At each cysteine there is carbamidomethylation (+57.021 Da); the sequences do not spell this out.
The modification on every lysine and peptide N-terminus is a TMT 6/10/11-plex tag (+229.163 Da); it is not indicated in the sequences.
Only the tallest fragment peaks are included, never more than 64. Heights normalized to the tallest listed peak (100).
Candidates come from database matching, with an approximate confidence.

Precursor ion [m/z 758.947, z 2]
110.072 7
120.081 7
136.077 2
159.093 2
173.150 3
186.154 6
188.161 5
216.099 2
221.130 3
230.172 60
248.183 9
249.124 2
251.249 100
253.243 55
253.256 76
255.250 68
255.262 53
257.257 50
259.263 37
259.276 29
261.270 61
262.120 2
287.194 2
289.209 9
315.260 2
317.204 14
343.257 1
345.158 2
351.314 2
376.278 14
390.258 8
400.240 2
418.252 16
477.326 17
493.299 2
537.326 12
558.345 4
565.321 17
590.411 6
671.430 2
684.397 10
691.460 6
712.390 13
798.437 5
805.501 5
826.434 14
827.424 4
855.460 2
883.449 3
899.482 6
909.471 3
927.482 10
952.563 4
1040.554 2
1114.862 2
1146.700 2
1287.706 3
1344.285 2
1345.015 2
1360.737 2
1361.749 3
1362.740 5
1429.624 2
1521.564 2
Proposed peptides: {"STFFNTLTK": 0.99}
Modified residues: only the fixed ones
Theoretical neutral mass: 1515.8703 Da
Matched intensity: 29%
Bond coverage: 8 of 8
Protein: Obg-like ATPase 1 (MGAL_10B076908, A0A8B6FBK7)
Species: Mytilus galloprovincialis
Neutral mass: 1515.879 Da
Fragment matches: cleaved tag at 230.172; y2 at 477.326; b3 at 565.321; b2 at 418.252; y1 at 376.278; b1 at 317.204; b5 at 826.434; b4 at 712.390; a3 at 537.326; b6 at 927.482; a4 at 684.397; a1 at 289.209; a2 at 390.258; immonium F at 120.081; y4 at 691.460; y3 at 590.411; a6 at 899.482; a5 at 798.437; y5 at 805.501; y6 at 952.563; b6-18 at 909.471; b2-18 at 400.240

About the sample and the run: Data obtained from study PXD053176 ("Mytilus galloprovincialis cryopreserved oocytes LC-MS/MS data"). The analysed material came from Mytilus galloprovincialis. Experimental condition: material: oocytes; multiplexed conditions: seawater control, DMSO 1.5 M, ethylene glycol 1.5 M, each cryoprotectant with flash freezing or monitored slow freezing; fraction: 8. Digestion enzyme: trypsin. Instrument | LTQ Orbitrap Elite.